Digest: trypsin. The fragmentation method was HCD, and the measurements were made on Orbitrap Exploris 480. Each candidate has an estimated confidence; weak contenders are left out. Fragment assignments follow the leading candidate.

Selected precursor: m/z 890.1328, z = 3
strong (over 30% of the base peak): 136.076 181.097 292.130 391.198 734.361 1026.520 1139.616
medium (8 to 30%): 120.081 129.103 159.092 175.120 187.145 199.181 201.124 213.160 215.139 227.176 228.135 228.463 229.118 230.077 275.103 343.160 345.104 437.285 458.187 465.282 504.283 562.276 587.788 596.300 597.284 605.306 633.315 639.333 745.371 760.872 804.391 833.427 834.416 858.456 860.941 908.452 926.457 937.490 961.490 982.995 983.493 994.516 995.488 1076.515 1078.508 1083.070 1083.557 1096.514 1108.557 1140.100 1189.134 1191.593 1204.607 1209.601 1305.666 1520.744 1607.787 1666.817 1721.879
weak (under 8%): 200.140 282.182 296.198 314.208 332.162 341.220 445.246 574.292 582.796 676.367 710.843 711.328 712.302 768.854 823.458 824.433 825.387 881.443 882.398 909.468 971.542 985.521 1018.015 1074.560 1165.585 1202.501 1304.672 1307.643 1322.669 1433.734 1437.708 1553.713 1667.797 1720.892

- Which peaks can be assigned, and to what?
  y1 +R = 175.120; y5 = 562.276; y6 +A = 633.315; y7 +T = 734.361; y8 +V = 833.427; y9 +Q = 961.490; y10 +D = 1076.515; y11 +K = 1204.607; y12 +T = 1305.666; y13 +Q = 1433.734; y14 +S = 1520.744; y14 2+ = 760.872; y15 +S = 1607.787; y15 2+ = 804.391; y16 +L = 1720.892; y16 2+ = 860.941; y17 2+ +M = 926.457; y18 2+ +L = 982.995; y19 2+ +S = 1026.520; y20 2+ +L = 1083.070; y21 2+ +L = 1139.616; y22 2+ +V = 1189.134; b2 +YQ = 292.130; b3 +V = 391.198; b4 +L = 504.283; y19-NH3 2+ = 1018.015; y20-NH3 2+ = 1074.560; b2-NH3 = 275.103; b16-H2O 2+ = 909.468; int(LL-CO) = 199.181; int(QV-CO) = 200.140; int(LS) = 201.124; int(VL) = 213.160; int(LL) = 227.176; int(QV) = 228.135; int(LLS-H2O) = 296.198; int(LLS) = 314.208; int(SLM) = 332.162; int(QVL) = 341.220; int(DQV) = 343.160; int(LSLM) = 445.246; imm. Y = 136.076; y18 2+ isotope = 983.493

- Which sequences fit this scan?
  * YQVLLSLMLSSQTKDQVTAGAMQR: 0.99